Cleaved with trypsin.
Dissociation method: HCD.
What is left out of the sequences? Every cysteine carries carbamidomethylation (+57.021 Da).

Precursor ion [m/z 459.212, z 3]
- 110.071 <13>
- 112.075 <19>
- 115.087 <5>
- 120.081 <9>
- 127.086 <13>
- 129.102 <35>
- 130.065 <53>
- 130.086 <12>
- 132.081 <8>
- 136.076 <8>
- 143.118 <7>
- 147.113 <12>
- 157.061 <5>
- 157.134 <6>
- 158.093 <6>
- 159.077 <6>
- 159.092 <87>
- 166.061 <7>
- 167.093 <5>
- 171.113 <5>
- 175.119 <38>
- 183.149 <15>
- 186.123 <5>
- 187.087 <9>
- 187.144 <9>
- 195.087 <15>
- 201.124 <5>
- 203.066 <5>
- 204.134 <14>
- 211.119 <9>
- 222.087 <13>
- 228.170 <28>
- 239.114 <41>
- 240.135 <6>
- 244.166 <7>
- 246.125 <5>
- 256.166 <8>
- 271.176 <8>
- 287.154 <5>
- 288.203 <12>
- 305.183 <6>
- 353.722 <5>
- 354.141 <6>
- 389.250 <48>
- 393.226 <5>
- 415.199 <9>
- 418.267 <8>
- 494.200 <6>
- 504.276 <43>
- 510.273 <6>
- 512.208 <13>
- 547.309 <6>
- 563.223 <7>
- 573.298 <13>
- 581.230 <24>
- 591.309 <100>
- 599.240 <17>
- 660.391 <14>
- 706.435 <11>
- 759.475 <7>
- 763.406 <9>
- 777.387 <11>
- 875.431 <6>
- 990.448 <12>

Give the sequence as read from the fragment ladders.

Taking the precursor at m/z 459.212 with its charge of 3+, we get a neutral mass of 1374.614 Da.

y ladder from the C-terminus, baseline water + proton = 19.018:
y1 175.119: +156.101 = R
y2 288.203: +113.084 = L/I
y3 389.250: +101.047 = T
y4 504.276: +115.026 = D
y5 591.309: +87.033 = S
y6 777.387: +186.078 = W
Taking the last y ion from MH+ leaves 598.23 = a gap (residues unknown)

b series (read from the N-terminus; start 1.007, a proton):
b2 239.114: +238.107 = a gap that fits H + T (order open)
b3 354.141: +115.027 = a mass that would fit D
b5 512.208: +158.067 = a gap that fits A + S, or G + T (order open)
b6 599.240: +87.032 = S

Reading, N- to C-terminus: (238.107 Da)(115.027 Da)(158.067 Da)SWSDTLR (unresolved stretches are given as masses). Read L as L or I.

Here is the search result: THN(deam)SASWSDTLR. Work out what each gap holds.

238.107 = TH (calculated 238.107)
115.027 = N(deam) (calculated 115.027)
158.067 = SA (calculated 158.069)
The whole peptide comes to 1374.616 Da, against 1374.614 measured.

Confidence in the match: high, 99%
Peak assignments:
ion	m/z
immonium H	110.071
y1-NH3	158.093
int SA	159.077
immonium W	159.092
y1	175.119
y3-H2O 2+	186.123
int N(deam)S	203.066
a2	211.119
b2	239.114
y2-NH3	271.176
y5-H2O 2+	287.154
y2	288.203
b3	354.141
y3	389.250
y4	504.276
b5	512.208
y5-H2O	573.298
b6-H2O	581.230
y5	591.309
b6	599.240
y6	777.387